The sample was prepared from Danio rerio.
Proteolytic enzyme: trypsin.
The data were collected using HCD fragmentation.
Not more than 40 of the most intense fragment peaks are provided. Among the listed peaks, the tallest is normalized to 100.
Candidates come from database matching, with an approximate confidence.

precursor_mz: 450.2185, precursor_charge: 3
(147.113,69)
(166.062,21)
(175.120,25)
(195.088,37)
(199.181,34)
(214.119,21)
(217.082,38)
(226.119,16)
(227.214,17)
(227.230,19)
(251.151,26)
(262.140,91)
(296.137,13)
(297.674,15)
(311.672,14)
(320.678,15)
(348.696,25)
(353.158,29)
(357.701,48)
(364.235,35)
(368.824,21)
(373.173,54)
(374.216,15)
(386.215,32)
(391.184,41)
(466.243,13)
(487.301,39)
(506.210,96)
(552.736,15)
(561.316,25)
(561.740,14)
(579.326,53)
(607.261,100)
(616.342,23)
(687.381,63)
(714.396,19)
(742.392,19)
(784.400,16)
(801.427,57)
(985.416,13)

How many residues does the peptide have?
A total of 12 residues.

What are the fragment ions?
y1 (147.113); y2 (262.140); y3 (391.184); y4 (506.210); y5 (607.261); y9 (985.416); y10++ (561.740); b3 (364.235); b6 (579.326); b7 (742.392); y3-H2O (373.173); y10-H2O++ (552.736); b6-H2O (561.316); a2 (199.181); a7 (714.396); int HG (195.088); int TD (217.082); int IH (251.151); int HGT (296.137); int HGTG (353.158)

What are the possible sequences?
1. IIHGTGYTDEDK: 99%
Apparently also in the isolation window: VNAELQAR, 2+, precursor 450.75. Ions: y1 (175.120); b2 (214.119); y3 (374.216); y4 (487.301); y5 (616.342); y6 (687.381); y7 (801.427)